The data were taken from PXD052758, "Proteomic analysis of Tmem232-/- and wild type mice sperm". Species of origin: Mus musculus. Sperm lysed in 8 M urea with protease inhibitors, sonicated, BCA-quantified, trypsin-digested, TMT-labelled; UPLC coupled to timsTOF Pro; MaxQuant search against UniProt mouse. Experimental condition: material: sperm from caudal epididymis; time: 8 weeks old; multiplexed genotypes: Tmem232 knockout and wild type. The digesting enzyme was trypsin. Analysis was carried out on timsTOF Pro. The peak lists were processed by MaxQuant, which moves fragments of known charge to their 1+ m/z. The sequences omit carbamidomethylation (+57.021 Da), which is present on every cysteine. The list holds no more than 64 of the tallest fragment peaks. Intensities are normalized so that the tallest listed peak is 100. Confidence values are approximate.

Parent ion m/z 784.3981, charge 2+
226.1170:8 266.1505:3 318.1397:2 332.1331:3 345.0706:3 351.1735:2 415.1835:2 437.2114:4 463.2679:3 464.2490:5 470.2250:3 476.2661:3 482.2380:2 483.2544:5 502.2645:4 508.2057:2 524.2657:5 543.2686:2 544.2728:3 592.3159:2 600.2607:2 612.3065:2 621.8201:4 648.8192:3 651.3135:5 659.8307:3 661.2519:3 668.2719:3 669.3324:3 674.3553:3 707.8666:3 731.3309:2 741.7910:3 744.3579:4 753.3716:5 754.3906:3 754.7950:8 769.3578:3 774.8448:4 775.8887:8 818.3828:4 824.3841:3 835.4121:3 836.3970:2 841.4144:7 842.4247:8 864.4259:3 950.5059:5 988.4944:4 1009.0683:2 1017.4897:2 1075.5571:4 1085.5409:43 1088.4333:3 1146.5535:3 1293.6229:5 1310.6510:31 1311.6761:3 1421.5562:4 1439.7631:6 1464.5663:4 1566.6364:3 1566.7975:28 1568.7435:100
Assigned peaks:
m/z 482.24: y4
m/z 483.25: b4
m/z 543.27: y9 2+
m/z 744.36: y6
m/z 775.89: p-NH3 2+
m/z 824.38: y7-NH3
m/z 841.41: y7
m/z 842.42: y7 isotope
m/z 988.49: y8
m/z 1085.54: y9
m/z 1293.62: y11-NH3
m/z 1310.65: y11
Peptide: EKPQPFPYVYGSR [secure, 99%]
Modified residues: none
Formula: C74H106N18O20
Precursor error: -0.9 ppm
Explained intensity: 29%
Measured neutral mass: 1566.782 Da
Residues whose order the peaks leave open: E1-K2, P3-Q4, Y8-V9, Y10-R13